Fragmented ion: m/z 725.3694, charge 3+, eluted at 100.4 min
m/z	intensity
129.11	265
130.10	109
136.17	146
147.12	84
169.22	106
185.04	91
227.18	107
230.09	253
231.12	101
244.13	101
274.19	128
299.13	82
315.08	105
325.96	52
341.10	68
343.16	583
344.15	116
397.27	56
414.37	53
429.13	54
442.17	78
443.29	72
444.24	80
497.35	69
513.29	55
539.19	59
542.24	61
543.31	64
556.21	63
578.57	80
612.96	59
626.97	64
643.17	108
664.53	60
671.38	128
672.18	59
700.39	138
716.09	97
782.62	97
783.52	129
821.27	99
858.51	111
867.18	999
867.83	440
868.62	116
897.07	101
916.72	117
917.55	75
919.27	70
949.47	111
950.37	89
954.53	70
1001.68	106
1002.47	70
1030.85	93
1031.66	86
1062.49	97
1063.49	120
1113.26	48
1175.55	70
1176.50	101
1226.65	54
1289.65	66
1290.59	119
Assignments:
* 274.19 = y2
* 821.27 = y7
* 949.47 = y8
* 1062.49 = y9
* 1175.55 = y10
* 1289.65 = y11
* 867.18 = y15++
* 578.57 = y15+++
* 916.72 = y16++
* 1030.85 = y18++
* 230.09 = b2
* 343.16 = b3
* 442.17 = b4
* 539.19 = b5
* 700.39 = y12-H2O++
* 315.08 = a3
Peptide call: NDLVPAFQNLLKDCEAEVR 0.99
Elemental formula: C94H152N26O31S | Theoretical neutral mass: 2173.0838 Da | Precursor error: +1.2 ppm | Intensity explained: 40% | Cleavages seen: 11 of 18 | Measured neutral mass: 2173.086 Da | Residues whose order the peaks leave open: A6-Q8, D13-E17, V18-R19

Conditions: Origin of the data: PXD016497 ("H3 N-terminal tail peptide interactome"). Sample origin: Xenopus laevis. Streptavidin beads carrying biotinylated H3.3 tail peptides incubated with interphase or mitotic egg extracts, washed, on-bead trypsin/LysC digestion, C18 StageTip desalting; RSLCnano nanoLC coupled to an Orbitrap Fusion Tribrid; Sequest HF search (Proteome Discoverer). Recorded for this sample: material: egg extract; extract: biotinylated H3.3 N-terminal tail peptide pull-down, streptavidin beads. Protein digestion was performed with trypsin. MS2 fragmentation method: HCD. Fragment masses are of low resolution, good to about 0.5 m/z.